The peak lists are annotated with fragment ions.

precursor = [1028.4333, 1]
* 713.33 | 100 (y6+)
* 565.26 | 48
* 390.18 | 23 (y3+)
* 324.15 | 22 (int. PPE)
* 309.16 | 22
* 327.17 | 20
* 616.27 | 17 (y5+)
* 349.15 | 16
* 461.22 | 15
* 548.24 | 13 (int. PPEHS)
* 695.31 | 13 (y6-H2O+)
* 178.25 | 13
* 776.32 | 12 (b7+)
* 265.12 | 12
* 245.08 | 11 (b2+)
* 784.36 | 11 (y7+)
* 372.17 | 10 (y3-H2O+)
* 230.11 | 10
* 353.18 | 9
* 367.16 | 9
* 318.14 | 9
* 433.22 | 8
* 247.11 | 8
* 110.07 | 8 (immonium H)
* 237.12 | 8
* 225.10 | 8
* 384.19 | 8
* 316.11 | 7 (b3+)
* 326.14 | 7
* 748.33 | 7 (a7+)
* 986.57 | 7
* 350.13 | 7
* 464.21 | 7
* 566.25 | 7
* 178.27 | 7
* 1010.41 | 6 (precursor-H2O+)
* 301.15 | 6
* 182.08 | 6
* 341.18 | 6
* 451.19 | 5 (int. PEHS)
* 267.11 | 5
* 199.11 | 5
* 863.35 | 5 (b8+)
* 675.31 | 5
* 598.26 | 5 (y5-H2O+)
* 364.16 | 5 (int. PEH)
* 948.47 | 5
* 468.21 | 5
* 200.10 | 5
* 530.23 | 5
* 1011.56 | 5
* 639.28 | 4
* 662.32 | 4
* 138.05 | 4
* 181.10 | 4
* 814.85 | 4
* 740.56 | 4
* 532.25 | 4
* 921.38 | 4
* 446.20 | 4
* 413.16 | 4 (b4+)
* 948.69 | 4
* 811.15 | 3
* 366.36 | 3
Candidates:
#1 DEAPPEHSF [0.99]
Modifications: none
Mass error: +1.3 ppm
Cleavages seen: 6 of 8
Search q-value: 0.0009
Species: Homo sapiens
Measured neutral mass: 1027.426 Da
Stretches of unproven order: D1-E2, P5-E6

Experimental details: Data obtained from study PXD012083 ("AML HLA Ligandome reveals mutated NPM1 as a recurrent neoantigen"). Source organism: Homo sapiens. Experimental condition: clinical group: acute myeloid leukemia; extract: HLA-bound peptides (immunoprecipitation). Digestion enzyme: none used. Fragmentation technique: HCD.